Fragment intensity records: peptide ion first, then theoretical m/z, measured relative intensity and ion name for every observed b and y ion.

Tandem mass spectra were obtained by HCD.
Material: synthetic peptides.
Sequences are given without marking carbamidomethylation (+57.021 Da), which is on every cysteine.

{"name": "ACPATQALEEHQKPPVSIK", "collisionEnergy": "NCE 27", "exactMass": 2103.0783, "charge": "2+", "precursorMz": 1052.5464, "x": [232.08,347.23,543.35,640.40,700.31,768.50,813.39,896.56,937.01,979.49,1033.62,1162.66,1208.54,1291.70,1336.59,1404.78,1464.69,1475.82], "i": [16,19,10,100,10,7,8,9,99,11,14,11,10,16,10,9,43,13], "ion": ["b2","y3","y5","y6","b7","y7","b8","y8","y17^2","b18^2","y9","y10","b11","y11","b12","y12","b13","y13"]}

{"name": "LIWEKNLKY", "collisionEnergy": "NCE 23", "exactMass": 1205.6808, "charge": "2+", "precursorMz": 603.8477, "x": [182.08,227.18,310.18,413.25,490.76,513.31,537.30,542.30,547.31,665.40,670.39,784.44,794.44,897.52,980.52,1025.61,1093.60], "i": [9,45,14,7,100,36,7,6,20,11,3,4,18,23,94,4,3], "ion": ["y1","b2","y2","b3","y7^2","b8^2","y4","b4","y8^2","y5","b5","b6","y6","b7","y7","b8","y8"]}

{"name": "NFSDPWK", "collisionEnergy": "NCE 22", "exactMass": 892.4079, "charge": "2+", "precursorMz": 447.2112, "x": [147.11,262.12,333.19,390.19,430.24,464.18,545.27,632.30,779.37], "i": [9,27,3,12,38,3,15,100,15], "ion": ["y1","b2","y2","y6^2","y3","b4","y4","y5","y6"]}

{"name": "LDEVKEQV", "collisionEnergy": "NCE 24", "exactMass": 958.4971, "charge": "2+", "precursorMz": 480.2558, "x": [118.09,229.12,246.14,357.69,358.16,366.20,375.19,421.72,423.71,457.23,503.28,585.32,602.35,714.37,731.39,842.43,846.42], "i": [14,100,3,2,30,6,3,15,2,11,36,6,40,18,99,22,76], "ion": ["y1","b2","y2","b6^2","b3","y6^2","y3","b7^2","y7^2","b4","y4","b5","y5","b6","y6","b7","y7"]}

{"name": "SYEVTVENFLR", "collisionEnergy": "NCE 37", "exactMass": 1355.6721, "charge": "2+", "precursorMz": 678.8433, "x": [175.12,251.10,288.20,380.15,435.27,549.31,678.36,777.43,878.47,977.54,1106.58], "i": [33,95,8,41,8,36,51,38,100,46,33], "ion": ["y1","b2","y2","b3","y3","y4","y5","y6","y7","y8","y9"]}

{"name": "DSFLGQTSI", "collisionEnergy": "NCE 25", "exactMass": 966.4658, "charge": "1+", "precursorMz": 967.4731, "x": [219.13,320.18,350.13,448.24,463.22,505.26,520.24,618.35,648.30,749.35,765.41,836.38], "i": [4,31,100,31,81,37,45,43,66,96,21,21], "ion": ["y2","y3","b3","y4","b4","y5","b5","y6","b6","b7","y7","b8"]}

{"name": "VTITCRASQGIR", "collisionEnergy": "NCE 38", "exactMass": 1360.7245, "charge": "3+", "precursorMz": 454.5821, "x": [175.12,201.12,288.20,345.22,394.23,473.28,474.25,524.77,560.32,581.31,631.35,631.84,947.48], "i": [44,18,2,7,5,4,13,72,16,100,27,95,1], "ion": ["y1","b2","y2","y3","y7^2","y4","y8^2","y9^2","y5","y10^2","y6","y11^2","y8"]}

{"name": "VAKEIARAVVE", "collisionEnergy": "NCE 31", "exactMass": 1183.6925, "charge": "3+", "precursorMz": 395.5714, "x": [148.06,171.11,247.13,299.21,384.74,420.26,428.25,469.79,507.80,519.33,573.34,612.37,644.37,757.46,768.47,839.51,886.50,938.58], "i": [100,21,8,2,39,50,7,40,1,4,1,9,3,1,24,23,2,18], "ion": ["y1","b2","y2","b3","b7^2","b8^2","b4","b9^2","y9^2","b10^2","y5","b6","y6","y7","b7","b8","y8","b9"]}

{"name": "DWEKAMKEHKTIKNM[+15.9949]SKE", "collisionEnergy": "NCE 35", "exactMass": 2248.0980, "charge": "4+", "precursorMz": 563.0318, "x": [148.06,276.16,302.11,312.64,363.19,376.68,411.22,431.16,433.23,454.23,462.23,483.75,496.93,510.22,540.61,542.62,547.80,564.29,578.27,580.63,606.99,616.33,624.27,630.29,642.31,650.00,680.85,692.84,701.36,744.90,749.38,752.36,845.93,966.49], "i": [100,24,51,4,16,4,25,9,3,3,1,12,3,9,3,7,21,16,6,4,15,19,12,9,10,21,6,9,7,6,3,6,9,6], "ion": ["y1","y2","b2","y5^2","y3","y6^2","y10^3","b3","y7^2","y11^3","b11^3","y8^2","y12^3","y4","y13^3","b13^3","y9^2","y14^3","b9^2","b14^3","y15^3","y10^2","y5","b5","b10^2","y16^3","y11^2","b11^2","b17^3","y12^2","b12^2","y6","y14^2","y8"]}

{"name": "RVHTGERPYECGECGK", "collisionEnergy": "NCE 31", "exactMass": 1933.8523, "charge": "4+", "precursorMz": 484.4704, "x": [147.11,197.12,204.13,247.65,256.18,276.16,311.84,340.68,355.63,364.16,366.19,393.24,409.21,418.73,462.55,467.25,481.56,493.21,514.88,524.57,548.79,550.23,560.57,613.31,628.26,692.78,693.32,710.26,721.30,771.82,786.35,839.30,1099.42], "i": [20,44,29,16,28,5,3,3,9,50,5,71,19,5,10,2,2,14,5,6,22,60,4,64,13,21,16,40,100,52,34,5,5], "ion": ["y1","b3^2","y2","b4^2","b2","b5^2","b8^3","b6^2","y6^2","y3","b9^3","b3","b10^3","b7^2","b11^3","b8^2","b12^3","y4","y13^3","b13^3","b9^2","y5","y14^3","b10^2","y10^2","y11^2","b11^2","y6","y12^2","y13^2","b13^2","y7","y9"]}